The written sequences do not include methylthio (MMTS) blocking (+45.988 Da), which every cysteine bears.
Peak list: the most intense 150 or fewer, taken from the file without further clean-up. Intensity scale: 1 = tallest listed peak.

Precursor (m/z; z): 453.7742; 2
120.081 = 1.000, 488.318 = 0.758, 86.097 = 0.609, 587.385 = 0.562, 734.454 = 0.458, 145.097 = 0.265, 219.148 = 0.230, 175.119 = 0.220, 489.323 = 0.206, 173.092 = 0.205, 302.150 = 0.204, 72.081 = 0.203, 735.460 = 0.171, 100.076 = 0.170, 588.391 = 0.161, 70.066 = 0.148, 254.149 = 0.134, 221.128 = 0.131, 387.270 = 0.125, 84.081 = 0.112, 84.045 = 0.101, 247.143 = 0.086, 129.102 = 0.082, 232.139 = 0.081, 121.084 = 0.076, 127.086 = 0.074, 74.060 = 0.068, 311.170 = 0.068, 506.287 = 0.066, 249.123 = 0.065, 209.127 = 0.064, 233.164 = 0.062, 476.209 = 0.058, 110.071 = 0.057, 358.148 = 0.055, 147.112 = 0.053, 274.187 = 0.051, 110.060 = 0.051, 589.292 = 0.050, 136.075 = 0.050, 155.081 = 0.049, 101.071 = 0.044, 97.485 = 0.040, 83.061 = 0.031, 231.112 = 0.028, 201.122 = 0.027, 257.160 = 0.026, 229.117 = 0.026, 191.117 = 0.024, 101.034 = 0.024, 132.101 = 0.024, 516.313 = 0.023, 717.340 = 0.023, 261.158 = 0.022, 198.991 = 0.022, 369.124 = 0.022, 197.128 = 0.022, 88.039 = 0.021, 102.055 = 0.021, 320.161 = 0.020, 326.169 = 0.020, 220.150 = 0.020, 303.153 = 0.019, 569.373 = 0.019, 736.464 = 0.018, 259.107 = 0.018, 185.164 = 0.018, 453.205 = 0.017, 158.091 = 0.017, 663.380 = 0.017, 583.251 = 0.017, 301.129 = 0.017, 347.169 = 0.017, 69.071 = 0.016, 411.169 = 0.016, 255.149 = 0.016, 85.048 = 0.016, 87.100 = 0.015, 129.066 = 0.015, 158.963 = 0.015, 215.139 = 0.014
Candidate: ATFVTLVR
Reliability: 0.99
Mods: none | Chemical formula: C42H71N11O11 | Species: Saccharomyces cerevisiae | Neutral mass: 905.534 Da
Matched peaks: 175.119 (y1); 274.187 (y2); 387.270 (y3); 488.318 (y4); 587.385 (y5); 734.454 (y6); 173.092 (b2); 320.161 (b3); 158.091 (y1-NH3); 257.160 (y2-NH3); 569.373 (y5-H2O); 155.081 (b2-H2O); 302.150 (b3-H2O); 145.097 (a2); 197.128 (internal TL-H2O); 201.122 (internal VT); 215.139 (internal TL); 219.148 (internal FV-CO); 221.128 (internal TF-CO); 231.112 (internal TF-H2O); 247.143 (internal FV); 249.123 (internal TF); 72.081 (immonium V); 74.060 (immonium T); 86.097 (immonium L/I); 120.081 (immonium F); 87.100 (immonium L/I isotope); 121.084 (immonium F isotope); 220.150 (internal FV-CO isotope); 303.153 (b3-H2O isotope); 489.323 (y4 isotope); 588.391 (y5 isotope); 735.460 (y6 isotope); 736.464 (y6 2nd isotope)

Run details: Biological source: Saccharomyces cerevisiae. Proteins were proteolysed with trypsin. The mass spectrometer used for acquisition was Q Exactive.